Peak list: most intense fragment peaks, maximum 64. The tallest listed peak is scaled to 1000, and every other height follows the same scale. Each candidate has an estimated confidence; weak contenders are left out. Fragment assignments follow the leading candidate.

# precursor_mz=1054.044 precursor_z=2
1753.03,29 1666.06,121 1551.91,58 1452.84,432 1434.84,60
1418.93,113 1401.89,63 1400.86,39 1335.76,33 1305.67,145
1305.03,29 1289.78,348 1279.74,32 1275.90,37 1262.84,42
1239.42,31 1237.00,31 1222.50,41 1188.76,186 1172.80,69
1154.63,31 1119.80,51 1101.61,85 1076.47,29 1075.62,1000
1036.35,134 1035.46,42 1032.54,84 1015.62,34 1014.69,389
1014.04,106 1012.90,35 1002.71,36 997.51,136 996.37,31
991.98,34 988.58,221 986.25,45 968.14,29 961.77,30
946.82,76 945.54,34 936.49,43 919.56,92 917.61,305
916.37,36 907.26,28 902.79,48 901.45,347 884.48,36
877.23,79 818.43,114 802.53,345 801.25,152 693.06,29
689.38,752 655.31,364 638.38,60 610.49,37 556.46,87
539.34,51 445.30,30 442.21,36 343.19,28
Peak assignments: 445.30 y4+ | 689.38 y6+ | 802.53 y7+ | 917.61 y8+ | 988.58 y9+ | 1075.62 y10+ | 1188.76 y11+ | 1289.78 y12+ | 1452.84 y13+ | 1551.91 y14+ | 1666.06 y15+ | 997.51 y18++ | 343.19 b3+ | 442.21 b4+ | 556.46 b5+ | 655.31 b6+ | 818.43 b7+ | 919.56 b8+ | 1032.54 b9+ | 1305.67 b12+ | 1418.93 b13+ | 1434.84 y13-H2O+ | 539.34 b5-NH3+ | 638.38 b6-NH3+ | 901.45 b8-H2O+ | 1014.69 b9-H2O+ | 1101.61 b10-H2O+ | 1172.80 b11-H2O+ | 1400.86 b13-H2O+ | 1401.89 b13-NH3+ | 1076.47 y10+ M+1
Matches:
- LGD[+57.0215]VNVYTISADLPFAQAR	unlikely, 35%
- [+57.0215]-LGDVNVYTISADLPFAQAR	unlikely, 15%
- other	possible, 50%

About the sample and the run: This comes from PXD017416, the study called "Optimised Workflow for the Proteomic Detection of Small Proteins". The sample was sourced from Bacillus subtilis subsp. subtilis str. 168. Protease: trypsin. Fragmentation technique: CID. Low-resolution MS/MS; allow 0.5 m/z on fragment masses.